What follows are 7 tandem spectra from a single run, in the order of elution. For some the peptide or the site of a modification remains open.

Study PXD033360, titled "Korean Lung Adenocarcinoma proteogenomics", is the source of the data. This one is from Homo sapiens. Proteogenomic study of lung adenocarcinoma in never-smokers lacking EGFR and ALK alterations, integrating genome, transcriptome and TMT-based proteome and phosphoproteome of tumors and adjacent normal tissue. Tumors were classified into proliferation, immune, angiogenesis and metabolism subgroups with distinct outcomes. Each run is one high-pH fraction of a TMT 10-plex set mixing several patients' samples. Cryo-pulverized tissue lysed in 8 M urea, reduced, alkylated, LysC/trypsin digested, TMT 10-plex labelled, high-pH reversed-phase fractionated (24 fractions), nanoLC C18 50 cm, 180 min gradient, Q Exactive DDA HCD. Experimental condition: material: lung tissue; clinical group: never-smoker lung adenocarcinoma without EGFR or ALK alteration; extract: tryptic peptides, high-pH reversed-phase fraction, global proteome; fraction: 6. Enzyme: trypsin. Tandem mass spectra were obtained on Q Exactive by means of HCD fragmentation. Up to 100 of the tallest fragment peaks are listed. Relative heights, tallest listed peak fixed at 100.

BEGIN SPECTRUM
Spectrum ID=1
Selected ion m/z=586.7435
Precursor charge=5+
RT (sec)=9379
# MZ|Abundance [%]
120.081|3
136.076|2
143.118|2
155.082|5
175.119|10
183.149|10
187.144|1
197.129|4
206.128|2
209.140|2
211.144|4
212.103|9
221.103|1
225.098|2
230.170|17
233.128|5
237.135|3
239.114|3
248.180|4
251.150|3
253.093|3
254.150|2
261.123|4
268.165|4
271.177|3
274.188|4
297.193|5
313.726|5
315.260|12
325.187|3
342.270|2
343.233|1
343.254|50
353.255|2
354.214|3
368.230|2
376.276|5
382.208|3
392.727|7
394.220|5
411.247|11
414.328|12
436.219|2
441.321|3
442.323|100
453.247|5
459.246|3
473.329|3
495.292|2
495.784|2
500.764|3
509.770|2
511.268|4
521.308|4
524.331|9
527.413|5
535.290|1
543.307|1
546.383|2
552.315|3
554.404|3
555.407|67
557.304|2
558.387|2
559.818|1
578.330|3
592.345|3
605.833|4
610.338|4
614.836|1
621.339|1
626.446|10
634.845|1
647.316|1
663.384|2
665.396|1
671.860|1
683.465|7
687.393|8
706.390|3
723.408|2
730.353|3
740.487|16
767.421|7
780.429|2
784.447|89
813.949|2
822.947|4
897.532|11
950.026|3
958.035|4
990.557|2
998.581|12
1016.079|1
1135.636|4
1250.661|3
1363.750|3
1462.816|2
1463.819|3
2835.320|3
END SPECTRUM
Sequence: (+229.16)-LVLAGGPLGLM(+15.99)QAVLDHTIPYLHVR at M+1
Match confidence: 80%
Close rivals: (+229.16)-LVLAGGP(+15.99)LGLMQAVLDHTIPYLHVR at M+1, 10%
The doubt is over which residue is modified.
Protein match: Isovaleryl-CoA dehydrogenase, mitochondrial (IVD, P26440); Species: Homo sapiens; Observed mass: 2928.681 Da (M+1 peak)
Marked peaks for the leading candidate:
175.119: y_1
274.188: y_2
411.247: y_3
206.128: y_3++
524.331: y_4
687.393: y_5
784.447: y_6
392.727: y_6++
897.532: y_7
998.581: y_8
1135.636: y_9
1250.661: y_10
1363.750: y_11
1462.816: y_12
343.254: b_1
442.323: b_2
555.407: b_3
626.446: b_4
683.465: b_5
740.487: b_6
394.220: y_3-NH3
822.947: y_14-NH3++
315.260: a_1
414.328: a_2
527.413: a_3
155.082: internal GP
183.149: internal PL-CO
209.140: internal HV-CO
211.144: internal PL
212.103: internal GGP
221.103: internal HT-H2O
225.098: internal DH-CO
233.128: internal PY-CO
237.135: internal HV
239.114: internal HT
251.150: internal LH
253.093: internal DH
261.123: internal PY
268.165: internal GPL
325.187: internal GGPL
511.268: internal PYLH
610.338: internal PYLHV
136.076: imm(Y)
230.170: cleaved tag
1463.819: y_12 iso1

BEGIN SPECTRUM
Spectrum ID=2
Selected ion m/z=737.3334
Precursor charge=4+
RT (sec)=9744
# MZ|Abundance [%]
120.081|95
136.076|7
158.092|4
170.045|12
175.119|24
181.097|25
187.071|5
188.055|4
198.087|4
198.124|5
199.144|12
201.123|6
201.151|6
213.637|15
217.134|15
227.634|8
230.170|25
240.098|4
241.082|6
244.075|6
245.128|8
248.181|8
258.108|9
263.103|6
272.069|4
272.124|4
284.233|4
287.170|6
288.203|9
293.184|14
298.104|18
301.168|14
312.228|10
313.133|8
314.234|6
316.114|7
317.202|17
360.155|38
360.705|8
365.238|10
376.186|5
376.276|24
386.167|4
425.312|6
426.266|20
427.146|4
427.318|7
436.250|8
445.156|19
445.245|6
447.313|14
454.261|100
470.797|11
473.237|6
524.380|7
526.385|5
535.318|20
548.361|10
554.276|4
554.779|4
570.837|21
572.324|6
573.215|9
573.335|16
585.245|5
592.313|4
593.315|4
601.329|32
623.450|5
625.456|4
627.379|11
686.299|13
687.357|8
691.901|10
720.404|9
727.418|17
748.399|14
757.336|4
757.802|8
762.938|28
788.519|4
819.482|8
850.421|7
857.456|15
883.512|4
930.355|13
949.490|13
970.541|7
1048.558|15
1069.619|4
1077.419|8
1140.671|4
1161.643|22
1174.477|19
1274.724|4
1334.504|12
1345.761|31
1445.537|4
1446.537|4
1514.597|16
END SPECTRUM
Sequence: (+229.16)-SHFFPFDLFPM(+15.99)C(+57.02)PFGC(+57.02)QC(+57.02)YSR at M+1
Match confidence: 80%
Close rivals: (+229.16)-SHFFPFDLFP(+15.99)MC(+57.02)PFGC(+57.02)QC(+57.02)YSR at M+1, 10%
The doubt is over which residue is modified.
Protein match: Asporin (ASPN, Q9BXN1); Species: Homo sapiens; Observed mass: 2945.304 Da (M+1 peak)
Marked peaks for the leading candidate:
175.119: y_1
585.245: y_4
930.355: y_7
1077.419: y_8
1174.477: y_9
1334.504: y_10
317.202: b_1
454.261: b_2
227.634: b_2++
601.329: b_3
301.168: b_3++
748.399: b_4
554.276: b_7++
158.092: y_1-NH3
1514.597: y_12-CH4SO
436.250: b_2-H2O
426.266: a_2
573.335: a_3
720.404: a_4
360.155: internal PFD
376.186: internal FDL
473.237: internal PFDL
120.081: imm(F)
136.076: imm(Y)
230.170: cleaved tag
554.779: b_7++ iso1

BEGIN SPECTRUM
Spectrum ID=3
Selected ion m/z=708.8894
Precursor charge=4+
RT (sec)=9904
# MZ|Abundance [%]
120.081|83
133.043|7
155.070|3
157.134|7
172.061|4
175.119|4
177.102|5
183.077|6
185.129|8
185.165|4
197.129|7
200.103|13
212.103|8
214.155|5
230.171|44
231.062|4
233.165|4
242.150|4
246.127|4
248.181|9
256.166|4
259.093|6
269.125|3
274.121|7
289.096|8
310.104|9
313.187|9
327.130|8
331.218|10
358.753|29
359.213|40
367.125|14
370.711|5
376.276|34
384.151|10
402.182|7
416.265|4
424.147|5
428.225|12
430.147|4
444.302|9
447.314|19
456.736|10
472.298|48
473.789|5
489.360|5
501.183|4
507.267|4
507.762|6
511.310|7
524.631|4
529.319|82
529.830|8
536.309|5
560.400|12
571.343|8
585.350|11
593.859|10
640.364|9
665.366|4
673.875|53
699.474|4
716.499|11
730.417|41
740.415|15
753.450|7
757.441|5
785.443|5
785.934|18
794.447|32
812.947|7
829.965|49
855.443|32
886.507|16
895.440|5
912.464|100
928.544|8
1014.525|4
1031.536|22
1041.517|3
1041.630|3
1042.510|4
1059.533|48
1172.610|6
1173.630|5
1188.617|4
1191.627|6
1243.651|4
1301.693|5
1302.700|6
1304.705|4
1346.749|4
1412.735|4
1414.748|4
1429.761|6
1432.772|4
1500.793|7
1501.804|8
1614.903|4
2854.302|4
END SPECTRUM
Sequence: (+229.16)-EIGPNDGFLAQLC(+57.02)QLNDRLAK(+229.16) at M+2
Match confidence: 99%
Close rivals: -
PTMs: a TMT 6/10/11-plex tag on the N-terminus, carbamidomethylation on C13 and a TMT 6/10/11-plex tag on K21; Calculated mass: 2829.5213 Da; Bonds covered: 18 of 20; Protein match: Dual specificity protein phosphatase 3 (DUSP3, P51452); Species: Homo sapiens; Observed mass: 2831.528 Da (M+2 peak)
Marked peaks:
376.276: y_1
447.314: y_2
560.400: y_3
716.499: y_4
358.753: y_4++
416.265: y_5++
529.830: y_7++
593.859: y_8++
1346.749: y_9
673.875: y_9++
730.417: y_10++
794.447: y_11++
829.965: y_12++
886.507: y_13++
640.364: y_14+++
359.213: b_1
472.298: b_2
529.319: b_3
740.415: b_5
855.443: b_6
912.464: b_7
1059.533: b_8
1172.610: b_9
1243.651: b_10
699.474: y_4-NH3
928.544: y_6-NH3
1041.630: y_7-NH3
585.350: y_8-NH3++
665.366: y_9-NH3++
785.443: y_11-H2O++
785.934: y_11-NH3++
511.310: b_3-H2O
895.440: b_7-NH3
1041.517: b_8-H2O
1042.510: b_8-NH3
331.218: a_1
444.302: a_2
1031.536: a_8
157.134: internal LA-CO
185.129: internal LA
200.103: internal AQ
212.103: internal PN
214.155: internal QL-CO
242.150: internal QL
246.127: internal LC(+57.02)-CO
269.125: internal GPN
274.121: internal LC(+57.02)
289.096: internal C(+57.02)Q
313.187: internal LAQ
327.130: internal PND
384.151: internal GPND
402.182: internal QLC(+57.02)
120.081: imm(F)
133.043: imm(C(cam))
230.171: cleaved tag

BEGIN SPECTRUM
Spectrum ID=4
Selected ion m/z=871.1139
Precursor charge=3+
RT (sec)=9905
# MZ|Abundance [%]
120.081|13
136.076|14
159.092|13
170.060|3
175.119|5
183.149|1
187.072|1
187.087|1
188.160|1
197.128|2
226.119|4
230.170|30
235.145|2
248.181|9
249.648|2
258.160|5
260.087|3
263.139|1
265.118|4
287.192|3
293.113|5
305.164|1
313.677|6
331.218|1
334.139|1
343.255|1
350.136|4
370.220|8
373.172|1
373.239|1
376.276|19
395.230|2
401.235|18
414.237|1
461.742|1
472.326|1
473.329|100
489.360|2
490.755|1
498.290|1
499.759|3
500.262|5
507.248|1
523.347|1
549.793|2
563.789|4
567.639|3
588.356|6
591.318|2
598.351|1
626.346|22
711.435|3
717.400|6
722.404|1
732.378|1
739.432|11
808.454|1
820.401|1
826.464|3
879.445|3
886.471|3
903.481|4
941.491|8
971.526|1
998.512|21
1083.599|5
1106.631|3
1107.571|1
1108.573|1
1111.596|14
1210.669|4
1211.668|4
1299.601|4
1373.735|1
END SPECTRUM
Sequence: (+229.16)-GNPQLSDGLVYEGFWEDPK(+229.16) at M+2
Match confidence: 99%
Close rivals: -
PTMs: a TMT 6/10/11-plex tag on the N-terminus and a TMT 6/10/11-plex tag on K19; Calculated mass: 2608.3215 Da; Bonds covered: 17 of 18; Protein match: Indoleamine 2,3-dioxygenase 1 (IDO1, P14902); Species: Homo sapiens; Observed mass: 2610.320 Da (M+2 peak)
Marked peaks:
376.276: y_1
473.329: y_2
588.356: y_3
717.400: y_4
903.481: y_5
1107.571: y_7
287.192: b_1
401.235: b_2
498.290: b_3
626.346: b_4
739.432: b_5
826.464: b_6
941.491: b_7
998.512: b_8
1111.596: b_9
1210.669: b_10
1373.735: b_11
722.404: b_5-NH3
808.454: b_6-H2O
373.239: a_2
598.351: a_4
711.435: a_5
1083.599: a_9
187.072: internal EG
226.119: internal PQ
235.145: internal VY-CO
260.087: internal SDG
263.139: internal VY
265.118: internal YE-CO
293.113: internal YE
334.139: internal EGF
350.136: internal YEG
373.172: internal LSDG
120.081: imm(F)
136.076: imm(Y)
159.092: imm(W)
230.170: cleaved tag
1108.573: y_7 iso1
1211.668: b_10 iso1

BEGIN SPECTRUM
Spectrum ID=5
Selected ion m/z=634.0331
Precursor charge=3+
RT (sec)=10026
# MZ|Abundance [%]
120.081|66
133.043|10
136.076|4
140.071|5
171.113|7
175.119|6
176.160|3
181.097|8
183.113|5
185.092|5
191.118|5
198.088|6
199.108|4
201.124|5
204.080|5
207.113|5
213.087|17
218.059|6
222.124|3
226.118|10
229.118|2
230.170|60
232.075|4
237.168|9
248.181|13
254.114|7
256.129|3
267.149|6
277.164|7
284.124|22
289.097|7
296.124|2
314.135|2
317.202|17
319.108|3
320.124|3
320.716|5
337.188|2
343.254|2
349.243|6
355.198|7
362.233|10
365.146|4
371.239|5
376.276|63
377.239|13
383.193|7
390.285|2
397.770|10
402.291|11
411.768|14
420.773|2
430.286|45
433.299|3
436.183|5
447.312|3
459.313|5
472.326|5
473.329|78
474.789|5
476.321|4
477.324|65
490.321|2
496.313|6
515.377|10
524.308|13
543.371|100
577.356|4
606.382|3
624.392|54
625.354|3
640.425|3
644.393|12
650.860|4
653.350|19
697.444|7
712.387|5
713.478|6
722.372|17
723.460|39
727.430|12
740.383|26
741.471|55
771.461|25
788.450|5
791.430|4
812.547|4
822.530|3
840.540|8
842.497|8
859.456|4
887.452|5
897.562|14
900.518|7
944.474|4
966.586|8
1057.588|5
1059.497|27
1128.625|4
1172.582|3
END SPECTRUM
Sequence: (+229.16)-SILPTVGC(+57.02)AFFTK(+229.16) at M+1
Match confidence: 99%
Close rivals: -
PTMs: a TMT 6/10/11-plex tag on the N-terminus, carbamidomethylation on C8 and a TMT 6/10/11-plex tag on K13; Calculated mass: 1898.0741 Da; Bonds covered: 12 of 12; Protein match: Ras-related protein Rab-17 (RAB17, Q9H0T7); Species: Homo sapiens; Observed mass: 1899.077 Da (M+1 peak)
Marked peaks:
376.276: y_1
477.324: y_2
624.392: y_3
771.461: y_4
842.497: y_5
317.202: b_1
430.286: b_2
543.371: b_3
640.425: b_4
741.471: b_5
840.540: b_6
897.562: b_7
1057.588: b_8
1128.625: b_9
459.313: y_2-H2O
606.382: y_3-H2O
723.460: b_5-H2O
822.530: b_6-H2O
402.291: a_2
515.377: a_3
713.478: a_5
812.547: a_6
171.113: internal PT-CO
181.097: internal PT-H2O
183.113: internal TV-H2O
199.108: internal PT
201.124: internal TV
204.080: internal C(+57.02)A-CO
218.059: internal GC(+57.02)
232.075: internal C(+57.02)A
289.097: internal GC(+57.02)A
355.198: internal PTVG
120.081: imm(F)
133.043: imm(C(cam))
230.170: cleaved tag

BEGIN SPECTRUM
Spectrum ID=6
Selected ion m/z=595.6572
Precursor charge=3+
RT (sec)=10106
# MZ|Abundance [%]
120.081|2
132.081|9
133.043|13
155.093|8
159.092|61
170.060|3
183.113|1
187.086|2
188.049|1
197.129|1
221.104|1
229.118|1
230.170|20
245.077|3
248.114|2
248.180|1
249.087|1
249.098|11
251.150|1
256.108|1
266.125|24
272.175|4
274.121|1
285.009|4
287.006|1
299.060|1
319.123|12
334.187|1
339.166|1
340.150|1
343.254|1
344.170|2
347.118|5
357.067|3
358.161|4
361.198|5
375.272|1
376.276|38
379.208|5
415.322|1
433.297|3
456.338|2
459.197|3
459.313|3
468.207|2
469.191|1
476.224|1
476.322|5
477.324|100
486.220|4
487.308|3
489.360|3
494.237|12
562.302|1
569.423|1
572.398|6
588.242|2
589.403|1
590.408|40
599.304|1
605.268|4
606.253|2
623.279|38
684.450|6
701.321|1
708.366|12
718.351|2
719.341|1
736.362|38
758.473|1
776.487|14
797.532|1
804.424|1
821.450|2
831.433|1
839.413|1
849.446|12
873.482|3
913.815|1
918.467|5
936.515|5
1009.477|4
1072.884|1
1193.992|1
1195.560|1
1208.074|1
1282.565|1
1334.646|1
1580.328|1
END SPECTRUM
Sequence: HQLDEIIC(+57.02)WLTK(+229.16)
Match confidence: 99%
Close rivals: -
PTMs: carbamidomethylation on C8 and a TMT 6/10/11-plex tag on K12; Calculated mass: 1783.9494 Da; Precursor error: +0.2 ppm; Bonds covered: 10 of 11; Protein match: Utrophin (UTRN, P46939); Species: Homo sapiens; Observed mass: 1783.950 Da
Marked peaks:
376.276: y_1
477.324: y_2
590.408: y_3
776.487: y_4
936.515: y_5
266.125: b_2
379.208: b_3
494.237: b_4
623.279: b_5
736.362: b_6
849.446: b_7
1009.477: b_8
1195.560: b_9
459.313: y_2-H2O
572.398: y_3-H2O
758.473: y_4-H2O
248.114: b_2-H2O
249.098: b_2-NH3
361.198: b_3-H2O
476.224: b_4-H2O
605.268: b_5-H2O
606.253: b_5-NH3
718.351: b_6-H2O
719.341: b_6-NH3
831.433: b_7-H2O
708.366: a_6
821.450: a_7
229.118: internal LD
245.077: internal DE
274.121: internal IC(+57.02)
319.123: internal C(+57.02)W-CO
340.150: internal LDE-H2O
347.118: internal C(+57.02)W
358.161: internal LDE
486.220: internal QLDE
133.043: imm(C(cam))
159.092: imm(W)
230.170: cleaved tag

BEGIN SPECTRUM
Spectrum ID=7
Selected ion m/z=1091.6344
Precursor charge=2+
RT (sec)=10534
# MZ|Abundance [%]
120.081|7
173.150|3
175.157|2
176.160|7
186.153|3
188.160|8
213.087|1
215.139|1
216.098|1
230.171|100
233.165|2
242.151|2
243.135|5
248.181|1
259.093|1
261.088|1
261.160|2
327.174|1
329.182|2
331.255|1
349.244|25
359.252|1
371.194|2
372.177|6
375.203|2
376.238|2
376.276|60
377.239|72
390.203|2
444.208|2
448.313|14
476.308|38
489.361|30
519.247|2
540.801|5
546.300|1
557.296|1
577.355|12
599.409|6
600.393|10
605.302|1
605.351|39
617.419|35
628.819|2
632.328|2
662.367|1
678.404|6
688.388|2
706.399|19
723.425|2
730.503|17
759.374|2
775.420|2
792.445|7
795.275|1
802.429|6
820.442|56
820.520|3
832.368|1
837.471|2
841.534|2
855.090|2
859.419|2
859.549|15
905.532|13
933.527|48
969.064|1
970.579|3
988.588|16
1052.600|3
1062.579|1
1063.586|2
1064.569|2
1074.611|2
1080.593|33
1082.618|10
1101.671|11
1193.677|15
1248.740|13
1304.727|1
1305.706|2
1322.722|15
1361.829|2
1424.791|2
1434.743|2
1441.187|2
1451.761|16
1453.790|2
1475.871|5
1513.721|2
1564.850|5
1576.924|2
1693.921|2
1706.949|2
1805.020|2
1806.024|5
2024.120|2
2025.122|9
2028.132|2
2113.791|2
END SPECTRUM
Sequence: (+229.16)-FVETNLFLEEIQIK(+229.16) at M+1
Match confidence: 99%
Close rivals: -
PTMs: a TMT 6/10/11-plex tag on the N-terminus and a TMT 6/10/11-plex tag on K14; Calculated mass: 2180.2499 Da; Bonds covered: 13 of 13; Protein match: N-terminal kinase-like protein (SCYL1, Q96KG9); Species: Homo sapiens; Observed mass: 2181.254 Da (M+1 peak)
Marked peaks:
376.276: y_1
489.361: y_2
617.419: y_3
730.503: y_4
859.549: y_5
988.588: y_6
1101.671: y_7
1248.740: y_8
1361.829: y_9
1475.871: y_10
1576.924: y_11
1805.020: y_13
377.239: b_1
476.308: b_2
605.351: b_3
706.399: b_4
820.442: b_5
933.527: b_6
1080.593: b_7
1193.677: b_8
1322.722: b_9
1451.761: b_10
1564.850: b_11
359.252: y_1-NH3
599.409: y_3-H2O
600.393: y_3-NH3
841.534: y_5-H2O
970.579: y_6-H2O
688.388: b_4-H2O
802.429: b_5-H2O
1062.579: b_7-H2O
1305.706: b_9-NH3
1434.743: b_10-NH3
349.244: a_1
448.313: a_2
577.355: a_3
678.404: a_4
792.445: a_5
905.532: a_6
1052.600: a_7
1082.618: prec-NH3++
215.139: internal LE-CO
216.098: internal TN
233.165: internal LF-CO
242.151: internal IQ
243.135: internal LE
259.093: internal EE
261.160: internal LF
329.182: internal TNL
371.194: internal EIQ
372.177: internal LEE
375.203: internal NLF
390.203: internal FLE
444.208: internal VETN
519.247: internal FLEE
120.081: imm(F)
230.171: cleaved tag
1063.586: b_7-H2O iso1
1806.024: y_13 iso1